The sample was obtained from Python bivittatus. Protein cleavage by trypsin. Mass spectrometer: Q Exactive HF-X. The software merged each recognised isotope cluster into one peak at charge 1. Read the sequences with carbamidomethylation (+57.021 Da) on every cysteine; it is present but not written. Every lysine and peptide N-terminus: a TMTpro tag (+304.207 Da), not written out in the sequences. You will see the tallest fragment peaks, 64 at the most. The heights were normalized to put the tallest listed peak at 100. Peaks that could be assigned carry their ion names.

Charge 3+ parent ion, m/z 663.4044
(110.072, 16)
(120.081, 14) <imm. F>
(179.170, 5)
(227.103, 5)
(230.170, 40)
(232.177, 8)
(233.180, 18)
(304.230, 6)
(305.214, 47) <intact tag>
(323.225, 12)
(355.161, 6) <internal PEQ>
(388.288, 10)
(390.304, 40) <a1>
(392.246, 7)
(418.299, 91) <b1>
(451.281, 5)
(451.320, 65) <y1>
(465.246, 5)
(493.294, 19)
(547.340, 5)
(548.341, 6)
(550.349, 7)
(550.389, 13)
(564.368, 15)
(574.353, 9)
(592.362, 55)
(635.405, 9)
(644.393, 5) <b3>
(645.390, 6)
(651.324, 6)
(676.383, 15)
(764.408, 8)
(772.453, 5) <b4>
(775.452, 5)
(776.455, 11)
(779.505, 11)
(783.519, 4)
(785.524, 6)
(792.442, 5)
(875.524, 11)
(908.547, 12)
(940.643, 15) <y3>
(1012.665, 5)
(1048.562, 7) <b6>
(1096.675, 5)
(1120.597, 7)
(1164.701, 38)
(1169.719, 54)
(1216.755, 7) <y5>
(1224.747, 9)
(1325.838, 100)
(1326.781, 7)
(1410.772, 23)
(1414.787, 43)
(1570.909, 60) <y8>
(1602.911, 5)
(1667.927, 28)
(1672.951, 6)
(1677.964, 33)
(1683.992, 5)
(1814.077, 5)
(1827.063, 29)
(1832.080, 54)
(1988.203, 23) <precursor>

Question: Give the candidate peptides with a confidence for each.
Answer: LPEQFEGKK
Assignment confidence: 0.98

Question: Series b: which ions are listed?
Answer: b1, b3, b4 and b6.

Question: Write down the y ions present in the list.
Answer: y1, y3, y5 and y8.

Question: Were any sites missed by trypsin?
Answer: Cleavage was missed after K8, for a total of 1.

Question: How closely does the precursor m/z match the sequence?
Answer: The deviation from the calculated m/z of 663.4047 is -0.5 ppm.